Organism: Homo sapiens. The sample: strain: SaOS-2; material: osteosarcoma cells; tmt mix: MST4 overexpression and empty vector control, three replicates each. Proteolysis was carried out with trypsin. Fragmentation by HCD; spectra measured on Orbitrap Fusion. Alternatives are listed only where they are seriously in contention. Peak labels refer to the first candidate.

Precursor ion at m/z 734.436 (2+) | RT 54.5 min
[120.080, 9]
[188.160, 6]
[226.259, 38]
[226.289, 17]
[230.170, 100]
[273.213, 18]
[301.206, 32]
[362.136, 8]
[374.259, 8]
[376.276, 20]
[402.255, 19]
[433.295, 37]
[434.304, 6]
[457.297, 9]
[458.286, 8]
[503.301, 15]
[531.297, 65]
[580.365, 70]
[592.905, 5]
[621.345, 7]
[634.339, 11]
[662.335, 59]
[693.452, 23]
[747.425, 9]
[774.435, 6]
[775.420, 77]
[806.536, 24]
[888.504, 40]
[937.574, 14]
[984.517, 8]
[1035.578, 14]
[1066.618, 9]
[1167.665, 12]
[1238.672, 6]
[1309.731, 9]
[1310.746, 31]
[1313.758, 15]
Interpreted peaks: {"whole tag": 230.170, "b5+": 775.420, "y3+": 580.365, "b3+": 531.297, "b4+": 662.335, "b6+": 888.504, "y2+": 433.295, "b1+": 301.206, "y5+": 806.536, "y4+": 693.452, "y1+": 376.276, "b2+": 402.255, "a1+": 273.213, "a3+": 503.301, "b7+": 1035.578, "y6+": 937.574, "y8+": 1167.665, "a4+": 634.339, "y7+": 1066.618, "a5+": 747.425, "Imm-F": 120.080, "internal TEM": 362.136, "a2+": 374.259}
Suggested sequence: [+229.1629]-ATEMLIFGK[+229.1629]
Confidence: high
Modifications: a TMT 6/10/11-plex tag on the N-terminus and a TMT 6/10/11-plex tag on K9 | Molecular formula: C62[13C]8H116N12[15N]2O17S | Calculated monoisotopic mass: 1466.8573 Da | Share of listed intensity explained: 80% | Cleavages seen: 8 of 8 | Organism: Homo sapiens | Precursor neutral mass: 1466.857 Da